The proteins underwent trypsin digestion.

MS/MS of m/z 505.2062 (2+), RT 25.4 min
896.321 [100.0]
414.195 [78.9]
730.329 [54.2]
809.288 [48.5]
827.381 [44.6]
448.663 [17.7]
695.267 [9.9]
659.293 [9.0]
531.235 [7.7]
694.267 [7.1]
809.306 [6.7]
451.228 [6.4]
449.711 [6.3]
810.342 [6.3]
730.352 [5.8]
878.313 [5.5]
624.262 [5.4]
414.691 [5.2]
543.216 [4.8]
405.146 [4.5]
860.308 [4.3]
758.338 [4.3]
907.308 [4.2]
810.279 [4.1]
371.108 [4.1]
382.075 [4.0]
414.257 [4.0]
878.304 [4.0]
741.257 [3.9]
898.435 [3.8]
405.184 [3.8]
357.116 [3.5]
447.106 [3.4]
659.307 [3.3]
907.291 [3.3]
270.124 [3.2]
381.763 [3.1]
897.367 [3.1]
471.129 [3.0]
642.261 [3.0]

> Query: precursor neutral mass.
Neutral mass = 2 × (m/z − 1.00728) = 1008.398 Da.

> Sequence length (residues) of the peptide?
Number of residues: 7.

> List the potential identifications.
ISDY[+79.9663]FER
Estimated confidence: probable

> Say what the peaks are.
y3 451.228, y4 694.267, y5 809.288, y5^2 405.146, y6 896.321, y6^2 448.663, y6-H2O 878.304

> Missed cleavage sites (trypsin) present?
Zero.

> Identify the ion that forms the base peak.
m/z 896.321, ion y6, the last 6 residues (SDYFER), charge 1+.